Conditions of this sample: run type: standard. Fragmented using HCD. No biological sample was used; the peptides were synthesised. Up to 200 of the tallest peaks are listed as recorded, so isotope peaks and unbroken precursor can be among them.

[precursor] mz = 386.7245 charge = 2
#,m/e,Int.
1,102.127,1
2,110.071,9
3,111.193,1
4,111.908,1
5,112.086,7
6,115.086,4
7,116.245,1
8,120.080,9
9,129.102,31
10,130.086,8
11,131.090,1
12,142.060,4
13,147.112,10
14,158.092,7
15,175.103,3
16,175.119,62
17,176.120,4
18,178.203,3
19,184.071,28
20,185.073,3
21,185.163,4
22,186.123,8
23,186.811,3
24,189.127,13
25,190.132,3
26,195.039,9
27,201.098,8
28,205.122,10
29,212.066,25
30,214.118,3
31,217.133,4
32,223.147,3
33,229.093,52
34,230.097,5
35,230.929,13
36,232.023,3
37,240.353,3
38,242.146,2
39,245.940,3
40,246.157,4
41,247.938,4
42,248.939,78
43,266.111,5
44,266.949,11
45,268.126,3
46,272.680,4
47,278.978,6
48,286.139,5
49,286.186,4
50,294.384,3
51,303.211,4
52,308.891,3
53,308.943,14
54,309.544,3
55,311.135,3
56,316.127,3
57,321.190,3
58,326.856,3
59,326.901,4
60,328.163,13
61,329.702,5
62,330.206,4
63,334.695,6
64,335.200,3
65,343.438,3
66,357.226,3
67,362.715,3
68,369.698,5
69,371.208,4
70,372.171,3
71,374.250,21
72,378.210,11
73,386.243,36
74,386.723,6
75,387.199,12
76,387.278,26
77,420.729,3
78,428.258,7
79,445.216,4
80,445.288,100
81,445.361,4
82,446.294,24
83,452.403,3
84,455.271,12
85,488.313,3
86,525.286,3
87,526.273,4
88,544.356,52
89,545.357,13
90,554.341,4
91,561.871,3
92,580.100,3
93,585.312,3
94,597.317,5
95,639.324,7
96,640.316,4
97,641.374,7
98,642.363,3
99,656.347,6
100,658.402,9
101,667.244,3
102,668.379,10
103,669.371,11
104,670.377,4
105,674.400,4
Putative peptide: NNVAAKR 99%
PTMs: none; Mass error: -0.9 ppm; Cleavages seen: 6 of 6; Order not shown by the fragments: none
Fragment matches: 445.288 = y4, 175.119 = y1, 544.356 = y5, 229.093 = b2, 212.066 = b2-17, 446.294 = y4 iso1, 374.250 = y3, 328.163 = b3, 545.357 = y5 iso1, 378.210 = p-17^2+, 658.402 = y6, 186.123 = internal-NV-28, 201.098 = a2, 158.092 = y1-17, 428.258 = y4-17, 641.374 = y6-17, 112.086 = Imm-R-17, 386.723 = p^2+, 329.702 = y6^2+, 230.097 = b2 iso1, 176.120 = y1 iso1, 330.206 = y6^2+ iso1, 272.680 = y5^2+, 303.211 = y2, 286.186 = y2-17, 357.226 = y3-17, 311.135 = b3-17, 223.147 = y4^2+, 214.118 = internal-NV, 321.190 = y6-17^2+